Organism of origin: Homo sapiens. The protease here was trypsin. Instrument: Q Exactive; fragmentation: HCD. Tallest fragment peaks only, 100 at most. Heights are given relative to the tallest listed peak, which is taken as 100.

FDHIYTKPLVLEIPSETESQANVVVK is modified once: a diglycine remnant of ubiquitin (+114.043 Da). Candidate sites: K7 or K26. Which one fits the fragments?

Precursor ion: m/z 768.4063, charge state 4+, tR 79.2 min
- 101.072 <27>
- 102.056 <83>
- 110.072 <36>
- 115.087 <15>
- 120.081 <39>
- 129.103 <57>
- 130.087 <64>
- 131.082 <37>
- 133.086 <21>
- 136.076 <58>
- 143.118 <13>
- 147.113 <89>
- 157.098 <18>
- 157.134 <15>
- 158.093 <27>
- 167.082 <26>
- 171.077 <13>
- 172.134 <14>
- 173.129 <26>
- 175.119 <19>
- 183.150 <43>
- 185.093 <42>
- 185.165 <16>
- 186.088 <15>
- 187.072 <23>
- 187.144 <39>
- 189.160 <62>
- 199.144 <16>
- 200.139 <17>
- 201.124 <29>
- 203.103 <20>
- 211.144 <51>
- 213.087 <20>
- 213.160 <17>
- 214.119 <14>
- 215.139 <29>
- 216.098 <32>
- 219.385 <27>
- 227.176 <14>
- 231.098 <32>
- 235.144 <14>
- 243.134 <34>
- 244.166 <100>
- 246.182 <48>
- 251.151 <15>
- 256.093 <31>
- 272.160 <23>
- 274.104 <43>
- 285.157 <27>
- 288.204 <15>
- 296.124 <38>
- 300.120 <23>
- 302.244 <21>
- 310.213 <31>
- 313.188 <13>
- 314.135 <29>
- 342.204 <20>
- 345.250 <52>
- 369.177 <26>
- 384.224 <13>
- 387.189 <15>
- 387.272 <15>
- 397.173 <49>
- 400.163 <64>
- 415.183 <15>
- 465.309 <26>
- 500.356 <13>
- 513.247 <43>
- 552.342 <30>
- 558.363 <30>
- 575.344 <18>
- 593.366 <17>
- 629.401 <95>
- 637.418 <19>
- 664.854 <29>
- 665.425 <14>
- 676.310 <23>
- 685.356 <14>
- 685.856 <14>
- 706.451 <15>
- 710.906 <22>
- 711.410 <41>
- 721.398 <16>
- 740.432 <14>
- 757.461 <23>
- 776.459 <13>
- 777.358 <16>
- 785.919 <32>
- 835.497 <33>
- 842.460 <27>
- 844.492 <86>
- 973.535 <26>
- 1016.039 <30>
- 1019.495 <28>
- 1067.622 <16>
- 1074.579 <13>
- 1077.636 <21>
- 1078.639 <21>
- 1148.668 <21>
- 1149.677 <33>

Judged by y1 at 147.113, y6 at 629.401 and y8 at 844.492, the fit is to K7 and not to K26. So it is K7: FDHIYTK[GG]PLVLEIPSETESQANVVVK.

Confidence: high, 99%
Assignments: 101.072 = imm. Q, 102.056 = imm. E, 110.072 = imm. H, 120.081 = imm. F, 129.103 = y1-H2O, 130.087 = y1-NH3, 136.076 = imm. Y, 147.113 = y1, 173.129 = y3++, 246.182 = y2, 285.157 = int(ANV), 296.124 = int(PSE-H2O), 310.213 = int(PLV), 313.188 = int(NVV), 314.135 = int(PSE), 342.204 = int(VLE), 345.250 = y3, 384.224 = int(ANVV), 400.163 = b3, 415.183 = int(PSET), 513.247 = b4, 552.342 = int(PLVLE), 558.363 = y5, 629.401 = y6, 664.854 = b10++, 665.425 = int(PLVLEI), 676.310 = b5, 685.356 = y13-H2O++, 685.856 = y13-H2O++ isotope, 721.398 = b11++, 740.432 = y7-NH3, 757.461 = y7, 777.358 = b6, 785.919 = b12++, 842.460 = b13++, 844.492 = y8, 973.535 = y9, 1019.495 = b7, 1074.579 = y10